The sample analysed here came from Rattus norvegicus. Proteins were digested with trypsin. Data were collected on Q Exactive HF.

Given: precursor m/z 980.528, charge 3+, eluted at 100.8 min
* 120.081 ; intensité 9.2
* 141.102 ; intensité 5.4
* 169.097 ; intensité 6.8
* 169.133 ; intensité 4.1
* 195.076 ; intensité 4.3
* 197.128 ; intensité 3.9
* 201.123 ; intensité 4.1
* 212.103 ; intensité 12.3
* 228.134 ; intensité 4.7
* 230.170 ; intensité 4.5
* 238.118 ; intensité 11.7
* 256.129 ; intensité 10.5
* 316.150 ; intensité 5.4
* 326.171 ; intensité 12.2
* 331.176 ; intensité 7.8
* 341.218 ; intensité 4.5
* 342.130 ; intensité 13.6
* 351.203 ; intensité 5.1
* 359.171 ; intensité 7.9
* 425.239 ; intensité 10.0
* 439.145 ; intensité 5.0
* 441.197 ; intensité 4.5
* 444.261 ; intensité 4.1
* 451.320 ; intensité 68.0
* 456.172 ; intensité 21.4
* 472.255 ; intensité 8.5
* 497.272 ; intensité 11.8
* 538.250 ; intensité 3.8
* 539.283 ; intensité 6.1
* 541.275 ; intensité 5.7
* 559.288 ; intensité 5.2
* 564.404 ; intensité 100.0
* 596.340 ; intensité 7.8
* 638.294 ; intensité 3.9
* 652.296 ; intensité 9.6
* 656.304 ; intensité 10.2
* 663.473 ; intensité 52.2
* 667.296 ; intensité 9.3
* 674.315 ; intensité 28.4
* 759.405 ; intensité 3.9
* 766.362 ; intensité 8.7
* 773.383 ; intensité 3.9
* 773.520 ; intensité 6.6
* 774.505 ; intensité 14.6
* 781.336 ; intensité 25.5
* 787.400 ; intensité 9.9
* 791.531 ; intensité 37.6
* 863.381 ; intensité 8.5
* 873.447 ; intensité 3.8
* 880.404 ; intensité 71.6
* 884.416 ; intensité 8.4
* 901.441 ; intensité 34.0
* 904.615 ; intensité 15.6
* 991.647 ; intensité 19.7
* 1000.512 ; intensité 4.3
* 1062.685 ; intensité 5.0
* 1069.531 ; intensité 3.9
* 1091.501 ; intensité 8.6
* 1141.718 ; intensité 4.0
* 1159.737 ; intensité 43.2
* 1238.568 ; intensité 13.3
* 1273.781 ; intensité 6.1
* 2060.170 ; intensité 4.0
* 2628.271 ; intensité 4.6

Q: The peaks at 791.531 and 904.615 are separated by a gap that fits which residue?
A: The interval measures 113.084 and matches leucine or isoleucine (L/I), residue mass 113.084.

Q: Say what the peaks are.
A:
y2	564.404
b8	880.404
y1	451.320
y3	663.473
y8	1159.737
y4	791.531
b7	781.336
b4	456.172
y6	991.647
y5	904.615
y4-NH3	774.505
int. PED	342.130
b12	1238.568
b2	212.103
int. PVE	326.171
int. PASLQ	497.272
int. PAS-H2O	238.118
int. PAS	256.129
int. PVEV	425.239
b6	652.296
int. PEDPVE	667.296
immonium F	120.081
b11	1091.501
int. PGGFL	472.255
b8-NH3	863.381
int. PGGF	359.171
int. PASLQV	596.340
int. PA	169.097
y4-H2O	773.520
y9	1273.781
int. PA-CO	141.102
int. LSD	316.150
int. PGGFLS	559.288
b4-NH3	439.145
y7	1062.685
int. LN	228.134
int. LQV	341.218
int. EDPV	441.197
b2-NH3	195.076
int. PV-CO	169.133
int. LS	201.123
y17	2060.170
y8-H2O	1141.718
int. PV	197.128
int. PEDPV	538.250

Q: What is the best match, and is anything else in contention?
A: NPEDPVEVPGGFLSDLNPASLQVIK[TMTpro] (confidence 99%)

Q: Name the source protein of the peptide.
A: Glutamine--tRNA ligase (Qars1, Q66H61), residues 700 to 724 (not unique: other genes encoding it, 1).

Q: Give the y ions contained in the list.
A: y1, y2, y3, y4, y5, y6, y7, y8, y9 and y17.

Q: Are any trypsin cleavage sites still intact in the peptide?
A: None present.